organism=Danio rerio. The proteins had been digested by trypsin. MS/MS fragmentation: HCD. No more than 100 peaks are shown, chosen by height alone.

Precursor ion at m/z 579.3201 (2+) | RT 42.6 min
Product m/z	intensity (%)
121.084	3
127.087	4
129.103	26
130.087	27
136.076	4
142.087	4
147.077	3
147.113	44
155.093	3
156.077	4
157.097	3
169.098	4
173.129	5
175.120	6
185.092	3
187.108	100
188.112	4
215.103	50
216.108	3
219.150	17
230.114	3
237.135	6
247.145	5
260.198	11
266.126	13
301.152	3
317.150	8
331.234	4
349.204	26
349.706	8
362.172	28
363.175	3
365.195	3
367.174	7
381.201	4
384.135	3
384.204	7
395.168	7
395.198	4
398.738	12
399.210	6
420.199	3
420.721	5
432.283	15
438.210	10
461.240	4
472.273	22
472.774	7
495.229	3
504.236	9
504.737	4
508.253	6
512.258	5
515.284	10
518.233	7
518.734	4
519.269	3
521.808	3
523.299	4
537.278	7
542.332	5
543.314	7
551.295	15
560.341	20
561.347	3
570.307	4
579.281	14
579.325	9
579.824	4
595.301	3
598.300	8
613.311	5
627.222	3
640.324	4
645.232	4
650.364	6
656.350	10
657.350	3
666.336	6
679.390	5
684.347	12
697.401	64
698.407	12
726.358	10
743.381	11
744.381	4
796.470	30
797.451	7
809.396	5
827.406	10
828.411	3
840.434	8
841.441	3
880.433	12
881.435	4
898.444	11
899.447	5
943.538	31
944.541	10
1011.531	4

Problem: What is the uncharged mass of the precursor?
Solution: The expression (m/z − 1.00728) × 2 evaluates to 1156.626 Da.

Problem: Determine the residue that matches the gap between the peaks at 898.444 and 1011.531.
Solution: That is a gap of 113.087, so it matches leucine or isoleucine (L/I) (residue mass 113.084).

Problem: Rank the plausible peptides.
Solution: DVFVHQTAIK
Estimated probability: 99%
Alternatives: none found

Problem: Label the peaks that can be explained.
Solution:
m/z 147.113: y1
m/z 260.198: y2
m/z 331.234: y3
m/z 432.283: y4
m/z 560.341: y5
m/z 697.401: y6
m/z 349.204: y6 2+
m/z 796.470: y7
m/z 398.738: y7 2+
m/z 943.538: y8
m/z 472.273: y8 2+
m/z 521.808: y9 2+
m/z 215.103: b2
m/z 362.172: b3
m/z 461.240: b4
m/z 598.300: b5
m/z 726.358: b6
m/z 827.406: b7
m/z 898.444: b8
m/z 1011.531: b9
m/z 129.103: y1-H2O
m/z 130.087: y1-NH3
m/z 542.332: y5-H2O
m/z 543.314: y5-NH3
m/z 679.390: y6-H2O
m/z 809.396: b7-H2O
m/z 880.433: b8-H2O
m/z 187.108: a2
m/z 570.307: a5
m/z 579.325: p 2+
m/z 219.150: int(VF-CO)
m/z 230.114: int(QT)
m/z 237.135: int(VH)
m/z 247.145: int(VF)
m/z 266.126: int(HQ)
m/z 301.152: int(QTA)
m/z 365.195: int(VHQ)
m/z 367.174: int(HQT)
m/z 384.204: int(FVH)
m/z 438.210: int(HQTA)
m/z 188.112: a2 M+1
m/z 216.108: b2 M+1
m/z 349.706: y6 2+ M+1
m/z 363.175: b3 M+1
m/z 472.774: y8 2+ M+1
m/z 561.347: y5 M+1
m/z 579.824: p 2+ M+1
m/z 698.407: y6 M+1
m/z 828.411: b7 M+1
m/z 881.435: b8-H2O M+1
m/z 899.447: b8 M+1
m/z 944.541: y8 M+1

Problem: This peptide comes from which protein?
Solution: Y-box-binding protein 1 (ybx1, B5DE31), residues 63 to 72.

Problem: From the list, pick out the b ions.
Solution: b2, b3, b4, b5, b6, b7, b8 and b9.